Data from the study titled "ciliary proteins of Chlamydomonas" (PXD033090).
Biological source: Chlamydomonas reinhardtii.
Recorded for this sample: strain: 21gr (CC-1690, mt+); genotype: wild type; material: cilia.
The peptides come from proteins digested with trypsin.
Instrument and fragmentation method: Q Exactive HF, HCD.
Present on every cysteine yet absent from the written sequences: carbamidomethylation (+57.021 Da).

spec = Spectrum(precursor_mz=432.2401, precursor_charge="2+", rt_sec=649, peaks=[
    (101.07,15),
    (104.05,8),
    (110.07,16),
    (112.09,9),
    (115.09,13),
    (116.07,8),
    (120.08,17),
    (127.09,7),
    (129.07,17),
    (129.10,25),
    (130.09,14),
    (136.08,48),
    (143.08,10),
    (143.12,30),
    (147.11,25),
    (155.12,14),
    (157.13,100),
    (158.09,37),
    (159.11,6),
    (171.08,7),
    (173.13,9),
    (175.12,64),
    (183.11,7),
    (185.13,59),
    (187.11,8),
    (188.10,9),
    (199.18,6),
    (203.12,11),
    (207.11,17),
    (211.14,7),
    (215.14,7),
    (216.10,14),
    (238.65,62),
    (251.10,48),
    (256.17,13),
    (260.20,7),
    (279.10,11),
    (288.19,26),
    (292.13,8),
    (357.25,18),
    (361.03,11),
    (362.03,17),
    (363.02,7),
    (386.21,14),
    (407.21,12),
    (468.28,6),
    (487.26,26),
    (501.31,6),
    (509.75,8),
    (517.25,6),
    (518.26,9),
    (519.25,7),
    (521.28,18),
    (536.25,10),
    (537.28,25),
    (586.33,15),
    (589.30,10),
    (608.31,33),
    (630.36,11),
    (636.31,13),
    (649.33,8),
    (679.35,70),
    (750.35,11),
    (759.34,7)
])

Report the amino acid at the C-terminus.
Arginine (R).

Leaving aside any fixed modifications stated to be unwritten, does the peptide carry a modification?
No modifications to list.

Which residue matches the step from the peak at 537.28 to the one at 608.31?
It works out to 71.03, which fits alanine (A) (residue mass 71.04).

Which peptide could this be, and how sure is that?
ALAAYQAR
P(correct): 95%

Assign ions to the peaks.
a(2) at 157.13, y(6) at 679.35, y(1) at 175.12, b(2) at 185.13, immonium Y at 136.08, y(1)-NH3 at 158.09, y(5) at 608.31, y(4) at 537.28, immonium Q at 101.07, b(3) at 256.17, immonium R-NH3 at 112.09

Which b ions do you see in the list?
b2 and b3.

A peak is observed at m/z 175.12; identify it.
You are looking at y(1) at m/z 175.12, which corresponds to the last residue (R), charge 1+.

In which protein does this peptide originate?
Uncharacterized protein (CHLRE_16g682850v5, A0A2K3CUY1), residues 170 to 177.